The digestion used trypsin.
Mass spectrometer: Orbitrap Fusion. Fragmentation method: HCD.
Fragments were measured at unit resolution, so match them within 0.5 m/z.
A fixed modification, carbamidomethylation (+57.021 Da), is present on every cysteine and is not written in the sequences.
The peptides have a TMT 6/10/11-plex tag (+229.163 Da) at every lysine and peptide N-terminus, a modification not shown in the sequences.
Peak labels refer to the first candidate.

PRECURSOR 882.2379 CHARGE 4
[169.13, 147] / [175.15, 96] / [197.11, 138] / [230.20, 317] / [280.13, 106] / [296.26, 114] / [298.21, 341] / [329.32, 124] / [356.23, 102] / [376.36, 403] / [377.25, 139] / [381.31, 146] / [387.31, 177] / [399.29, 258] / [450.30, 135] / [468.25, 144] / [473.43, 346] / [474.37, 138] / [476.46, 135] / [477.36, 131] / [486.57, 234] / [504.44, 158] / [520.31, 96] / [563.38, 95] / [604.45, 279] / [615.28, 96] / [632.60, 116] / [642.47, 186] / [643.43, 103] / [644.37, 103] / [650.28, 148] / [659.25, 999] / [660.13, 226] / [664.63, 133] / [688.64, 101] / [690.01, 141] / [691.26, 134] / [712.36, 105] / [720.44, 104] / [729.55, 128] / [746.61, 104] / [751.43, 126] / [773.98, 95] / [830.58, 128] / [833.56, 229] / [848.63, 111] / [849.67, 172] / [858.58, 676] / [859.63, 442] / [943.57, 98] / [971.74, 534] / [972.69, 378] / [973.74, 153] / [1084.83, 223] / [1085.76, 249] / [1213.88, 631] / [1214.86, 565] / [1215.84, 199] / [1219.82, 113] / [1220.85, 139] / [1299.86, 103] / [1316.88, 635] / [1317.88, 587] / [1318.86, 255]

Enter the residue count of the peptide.
A total of 29 residues.

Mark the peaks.
376.36 [y1], 504.44 [y2], 632.60 [y3], 746.61 [y4], 833.56 [y5], 1219.82 [y9], 1316.88 [y10], 659.25 [y10++], 642.47 [b4], 729.55 [b5], 858.58 [b6], 971.74 [b7], 1084.83 [b8], 1213.88 [b9], 1299.86 [y10-NH3], 830.58 [a6], 486.57 [b7++ or y2-H2O], 377.25 [y1 M+1], 643.43 [b4 M+1], 859.63 [b6 M+1], 972.69 [b7 M+1], 1214.86 [b9 M+1], 1317.88 [y10 M+1]

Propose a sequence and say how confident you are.
LGLESEILEPSITPVTSTIPPTSTSNQQK [0.99]

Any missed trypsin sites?
The peptide contains none.